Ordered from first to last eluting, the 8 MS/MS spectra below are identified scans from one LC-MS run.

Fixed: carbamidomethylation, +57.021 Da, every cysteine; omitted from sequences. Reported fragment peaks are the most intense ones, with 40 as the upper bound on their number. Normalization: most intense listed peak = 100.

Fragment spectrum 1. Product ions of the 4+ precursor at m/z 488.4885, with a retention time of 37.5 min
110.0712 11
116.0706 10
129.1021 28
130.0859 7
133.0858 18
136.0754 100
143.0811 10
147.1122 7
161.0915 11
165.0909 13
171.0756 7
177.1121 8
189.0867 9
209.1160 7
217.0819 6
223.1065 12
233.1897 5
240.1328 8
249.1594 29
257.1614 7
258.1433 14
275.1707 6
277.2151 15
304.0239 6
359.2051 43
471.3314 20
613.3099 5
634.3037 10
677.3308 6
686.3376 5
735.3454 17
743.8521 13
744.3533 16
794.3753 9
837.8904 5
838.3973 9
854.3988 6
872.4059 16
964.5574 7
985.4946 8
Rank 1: LYSTDEEKIHTTEEQK (near certain)
Mods: none | Formula: C83H131N21O33 | Precursor mass error: +1.6 ppm | Bonds covered: 10 of 15 | Observed mass: 1949.925 Da
Labelled peaks: 110.0712 imm H, 129.1021 y1-H2O, 130.0859 y1-NH3, 136.0754 imm Y, 147.1122 y1, 161.0915 ST-CO internal, 171.0756 ST-H2O internal, 189.0867 ST internal, 217.0819 TD internal, 249.1594 a2, 257.1614 y2-H2O, 258.1433 y2-NH3, 275.1707 y2, 613.3099 y10-NH3²⁺, 634.3037 y5, 677.3308 y11-H2O²⁺, 686.3376 y11²⁺, 735.3454 y6, 743.8521 y12²⁺, 744.3533 y12²⁺ 13C, 794.3753 y13²⁺, 837.8904 y14²⁺, 838.3973 y14²⁺ 13C, 854.3988 y7-H2O, 872.4059 y7, 985.4946 y8

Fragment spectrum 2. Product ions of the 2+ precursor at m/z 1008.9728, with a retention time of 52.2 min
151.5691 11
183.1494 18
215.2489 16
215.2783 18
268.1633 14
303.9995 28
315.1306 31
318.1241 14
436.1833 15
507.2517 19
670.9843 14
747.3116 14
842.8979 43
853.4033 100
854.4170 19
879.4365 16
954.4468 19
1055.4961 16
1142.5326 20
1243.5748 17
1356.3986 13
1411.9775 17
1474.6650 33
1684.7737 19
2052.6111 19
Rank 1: SGSTPLGSSTSTTPAGSSSYGK (very likely)
Mods: none | Formula: C82H133N23O36 | Precursor mass error: +1.3 ppm | Bonds covered: 7 of 21 | Observed mass: 2015.931 Da
Labelled peaks: 268.1633 PLG internal, 315.1306 b4-H2O, 842.8979 y18²⁺, 853.4033 y9, 954.4468 y10, 1055.4961 y11, 1142.5326 y12, 1243.5748 y13, 1474.6650 y16, 1684.7737 y18

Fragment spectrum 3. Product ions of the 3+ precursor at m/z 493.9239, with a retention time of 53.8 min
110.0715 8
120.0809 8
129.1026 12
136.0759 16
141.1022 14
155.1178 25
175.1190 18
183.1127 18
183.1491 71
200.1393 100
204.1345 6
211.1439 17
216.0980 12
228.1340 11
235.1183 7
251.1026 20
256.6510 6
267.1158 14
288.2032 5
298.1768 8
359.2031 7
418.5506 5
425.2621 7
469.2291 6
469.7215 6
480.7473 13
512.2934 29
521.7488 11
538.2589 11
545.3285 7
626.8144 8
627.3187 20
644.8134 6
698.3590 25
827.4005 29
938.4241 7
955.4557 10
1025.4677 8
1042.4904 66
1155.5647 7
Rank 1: NIPISQEADSHLR (near certain)
Mods: none | Formula: C62H102N20O22 | Precursor mass error: +1.4 ppm | Bonds covered: 11 of 12 | Observed mass: 1478.750 Da
Labelled peaks: 110.0715 imm H, 175.1190 y1, 183.1491 IP-CO internal, 200.1393 a2, 211.1439 IP internal, 216.0980 SQ internal, 228.1340 b2, 256.6510 y4²⁺, 288.2032 y2, 298.1768 PIS internal, 425.2621 y3, 469.2291 y8-H2O²⁺, 469.7215 y8-NH3²⁺, 512.2934 y4, 521.7488 y9²⁺, 626.8144 y11²⁺, 627.3187 y5, 644.8134 b12-NH3²⁺, 698.3590 y6, 827.4005 y7, 938.4241 y8-NH3, 955.4557 y8, 1025.4677 y9-NH3, 1042.4904 y9, 1155.5647 y10

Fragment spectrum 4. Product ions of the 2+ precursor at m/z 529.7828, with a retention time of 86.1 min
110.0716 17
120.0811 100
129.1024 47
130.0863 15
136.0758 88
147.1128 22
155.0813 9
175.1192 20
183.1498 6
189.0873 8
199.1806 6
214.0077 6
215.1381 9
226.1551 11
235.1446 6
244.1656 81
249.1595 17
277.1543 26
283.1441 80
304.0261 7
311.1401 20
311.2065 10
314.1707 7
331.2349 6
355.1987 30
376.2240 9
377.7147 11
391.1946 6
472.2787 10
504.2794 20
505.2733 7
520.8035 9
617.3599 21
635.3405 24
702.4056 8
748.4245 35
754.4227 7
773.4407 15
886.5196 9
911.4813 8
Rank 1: FYLYVEPK (near certain)
Mods: none | Formula: C54H75N9O13 | Precursor mass error: +2.5 ppm | Bonds covered: 6 of 7 | Observed mass: 1057.551 Da
Labelled peaks: 120.0811 imm F, 129.1024 y1-H2O, 130.0863 y1-NH3, 136.0758 imm Y, 147.1128 y1, 226.1551 y2-H2O, 244.1656 y2, 249.1595 YL-CO internal, 277.1543 YL internal, 283.1441 a2, 311.1401 b2, 355.1987 y3-H2O, 376.2240 LYV internal, 472.2787 y4, 635.3405 y5, 748.4245 y6, 911.4813 y7

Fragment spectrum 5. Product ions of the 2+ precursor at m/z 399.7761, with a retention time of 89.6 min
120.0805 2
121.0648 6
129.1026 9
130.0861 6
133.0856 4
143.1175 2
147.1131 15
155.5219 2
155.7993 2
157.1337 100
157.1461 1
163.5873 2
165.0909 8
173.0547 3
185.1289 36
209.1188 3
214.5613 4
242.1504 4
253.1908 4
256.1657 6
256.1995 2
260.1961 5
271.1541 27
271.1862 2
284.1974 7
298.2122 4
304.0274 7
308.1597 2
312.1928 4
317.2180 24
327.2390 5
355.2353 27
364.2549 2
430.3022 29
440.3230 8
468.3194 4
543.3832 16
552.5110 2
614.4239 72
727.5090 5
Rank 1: ALAILGIK (near certain)
Mods: none | Formula: C38H71N9O9 | Precursor mass error: +0.2 ppm | Bonds covered: 7 of 7 | Observed mass: 797.538 Da
Labelled peaks: 129.1026 y1-H2O, 130.0861 y1-NH3, 147.1131 y1, 157.1337 a2, 185.1289 b2, 256.1657 b3, 260.1961 y2, 284.1974 ILG internal, 298.2122 LAI internal, 317.2180 y3, 355.2353 AILG internal, 364.2549 y7²⁺, 430.3022 y4, 543.3832 y5, 614.4239 y6, 727.5090 y7

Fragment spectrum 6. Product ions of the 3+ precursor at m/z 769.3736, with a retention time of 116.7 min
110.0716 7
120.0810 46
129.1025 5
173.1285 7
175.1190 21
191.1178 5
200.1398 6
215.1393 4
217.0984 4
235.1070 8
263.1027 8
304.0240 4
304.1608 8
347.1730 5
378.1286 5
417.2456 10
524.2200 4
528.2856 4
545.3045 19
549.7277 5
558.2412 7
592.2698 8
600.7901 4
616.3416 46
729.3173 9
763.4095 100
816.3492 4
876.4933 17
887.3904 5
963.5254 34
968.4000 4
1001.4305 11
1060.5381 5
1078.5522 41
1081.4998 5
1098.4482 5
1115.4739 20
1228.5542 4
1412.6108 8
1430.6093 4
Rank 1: FDDTLHSANNLDSIFAQLER (near certain)
Mods: none | Formula: C100H152N28O35 | Precursor mass error: +0.6 ppm | Bonds covered: 16 of 19 | Observed mass: 2305.099 Da
Labelled peaks: 110.0716 imm H, 120.0810 imm F, 175.1190 y1, 215.1393 TL internal, 235.1070 a2, 263.1027 b2, 304.1608 y2, 347.1730 FAQ internal, 378.1286 b3, 417.2456 y3, 545.3045 y4, 549.7277 b10-NH3²⁺, 558.2412 b10²⁺, 616.3416 y5, 729.3173 b6, 763.4095 y6, 816.3492 b7, 876.4933 y7, 887.3904 b8, 963.5254 y8, 1001.4305 b9, 1060.5381 y9-H2O, 1078.5522 y9, 1098.4482 b10-NH3, 1115.4739 b10, 1228.5542 b11, 1412.6108 b13-H2O, 1430.6093 b13

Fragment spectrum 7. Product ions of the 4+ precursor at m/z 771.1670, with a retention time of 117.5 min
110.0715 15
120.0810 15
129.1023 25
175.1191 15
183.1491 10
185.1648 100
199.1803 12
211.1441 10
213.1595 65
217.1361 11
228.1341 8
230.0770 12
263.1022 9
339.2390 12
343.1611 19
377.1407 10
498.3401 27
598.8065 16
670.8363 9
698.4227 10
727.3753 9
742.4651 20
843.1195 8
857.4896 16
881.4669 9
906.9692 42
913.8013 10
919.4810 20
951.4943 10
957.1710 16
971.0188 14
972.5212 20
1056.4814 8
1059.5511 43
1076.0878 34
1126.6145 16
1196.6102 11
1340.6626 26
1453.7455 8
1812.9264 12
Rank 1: VLLNDFQTPIKPYVIGSHSDDMLPLLR (near certain)
Mods: none | Formula: C141H225N35O40S | Precursor mass error: +0.7 ppm | Bonds covered: 17 of 26 | Observed mass: 3080.639 Da
Labelled peaks: 110.0715 imm H, 120.0810 imm F, 175.1191 y1, 183.1491 PI-CO internal, 185.1648 a2, 211.1441 PI internal, 213.1595 b2, 228.1341 LN internal, 230.0770 ND internal, 263.1022 DF internal, 339.2390 PIK internal, 343.1611 LND internal, 498.3401 y4, 598.8065 y10²⁺, 670.8363 y12²⁺, 698.4227 PIKPYV internal, 727.3753 y13²⁺, 742.4651 y6, 843.1195 y22³⁺, 857.4896 y7, 881.4669 y23³⁺, 906.9692 y16²⁺, 919.4810 y24³⁺, 957.1710 y25³⁺, 971.0188 y17²⁺, 972.5212 y8, 1059.5511 y9, 1076.0878 y19²⁺, 1126.6145 y20²⁺, 1196.6102 y10, 1340.6626 y12, 1453.7455 y13, 1812.9264 y16

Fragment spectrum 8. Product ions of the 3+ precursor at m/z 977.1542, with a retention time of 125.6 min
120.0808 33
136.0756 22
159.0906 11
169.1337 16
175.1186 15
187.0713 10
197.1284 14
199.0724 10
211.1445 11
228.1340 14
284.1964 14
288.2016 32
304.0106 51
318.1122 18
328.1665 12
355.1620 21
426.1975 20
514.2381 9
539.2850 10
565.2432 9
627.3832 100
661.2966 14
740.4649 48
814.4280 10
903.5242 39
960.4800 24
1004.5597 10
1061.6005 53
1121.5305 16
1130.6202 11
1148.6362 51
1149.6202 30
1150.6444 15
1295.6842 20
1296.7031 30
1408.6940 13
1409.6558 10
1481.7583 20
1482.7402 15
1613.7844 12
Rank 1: ESVGAIGYVNMPVMGEFSGTYLPLELR (very likely)
Mods: none | Formula: C132H205N31O40S2 | Precursor mass error: +0.2 ppm | Bonds covered: 11 of 26 | Observed mass: 2928.441 Da
Labelled peaks: 120.0808 imm F, 136.0756 imm Y, 169.1337 PV-CO internal, 175.1186 y1, 187.0713 GE internal, 197.1284 PV internal, 199.0724 b2-H2O, 211.1445 LP internal, 228.1340 VGA internal, 288.2016 y2, 318.1122 MGE internal, 328.1665 MPV internal, 355.1620 b4-H2O, 426.1975 b5-H2O, 539.2850 b6-H2O, 627.3832 y5, 661.2966 PVMGEF internal, 740.4649 y6, 903.5242 y7, 1004.5597 y8, 1061.6005 y9, 1121.5305 b11, 1130.6202 y10-H2O, 1148.6362 y10, 1295.6842 y11, 1481.7583 y13

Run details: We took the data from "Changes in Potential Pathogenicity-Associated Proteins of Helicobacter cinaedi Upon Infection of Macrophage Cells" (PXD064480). Source species: Helicobacter cinaedi CCUG 18818 = ATCC BAA-847. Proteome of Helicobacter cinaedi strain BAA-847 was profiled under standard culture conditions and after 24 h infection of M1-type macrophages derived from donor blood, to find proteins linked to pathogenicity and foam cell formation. The sample: strain: ATCC BAA-847. Protease: trypsin. The data come from Q Exactive HF.